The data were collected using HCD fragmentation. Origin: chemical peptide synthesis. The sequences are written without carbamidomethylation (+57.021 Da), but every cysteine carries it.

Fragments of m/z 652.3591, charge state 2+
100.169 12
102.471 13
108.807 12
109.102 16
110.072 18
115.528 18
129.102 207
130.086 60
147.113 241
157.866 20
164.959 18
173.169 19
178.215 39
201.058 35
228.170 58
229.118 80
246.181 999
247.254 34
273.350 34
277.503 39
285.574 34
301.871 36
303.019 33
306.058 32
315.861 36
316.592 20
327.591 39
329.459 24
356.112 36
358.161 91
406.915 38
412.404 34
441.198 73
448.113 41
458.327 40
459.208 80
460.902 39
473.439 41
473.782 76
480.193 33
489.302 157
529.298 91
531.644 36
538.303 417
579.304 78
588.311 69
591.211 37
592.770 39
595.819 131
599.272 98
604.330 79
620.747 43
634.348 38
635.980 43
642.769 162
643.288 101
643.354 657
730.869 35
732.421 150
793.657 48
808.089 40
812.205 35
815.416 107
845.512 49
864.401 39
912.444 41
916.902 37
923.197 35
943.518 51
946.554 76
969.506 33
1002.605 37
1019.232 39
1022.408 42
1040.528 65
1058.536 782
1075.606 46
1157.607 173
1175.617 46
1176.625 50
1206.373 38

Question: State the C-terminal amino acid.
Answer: Residue: lysine (K).

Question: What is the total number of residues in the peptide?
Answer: It has 11 residues.

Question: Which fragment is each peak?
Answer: 147.11 = y1 +K, 246.18 = y2 +V, 489.30 = y4 +KD, 604.33 = y5 +D, 732.42 = y6 +K, 845.51 = y7 +I, 946.55 = y8 +T, 473.78 = y8++, 1075.61 = y9 +E, 538.30 = y9++, 595.82 = y10++ +D, 229.12 = b2 +LD, 358.16 = b3 +E, 459.21 = b4 +T, 815.42 = b7 +IKD, 943.52 = b8 +K, 1058.54 = b9 +D, 1157.61 = b10 +V, 579.30 = b10++, 129.10 = y1-H2O, 130.09 = y1-NH3, 228.17 = y2-H2O, 529.30 = y9-H2O++, 441.20 = b4-H2O, 1040.53 = b9-H2O, 643.35 = precursor-H2O++

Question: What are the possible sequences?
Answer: LDETIKDKDVK
Certainty: near certain, 99%

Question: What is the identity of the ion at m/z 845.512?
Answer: Peak at m/z 845.512, assigned y7: the last 7 residues (IKDKDVK), charge 1+.

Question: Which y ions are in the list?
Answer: y1, y2, y4, y5, y6, y7, y8, y9 and y10.

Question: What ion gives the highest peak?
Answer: The signal at m/z 246.181 is annotated y2: the last 2 residues (VK), charge 1+.

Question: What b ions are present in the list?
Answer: b2, b3, b4, b7, b8, b9 and b10.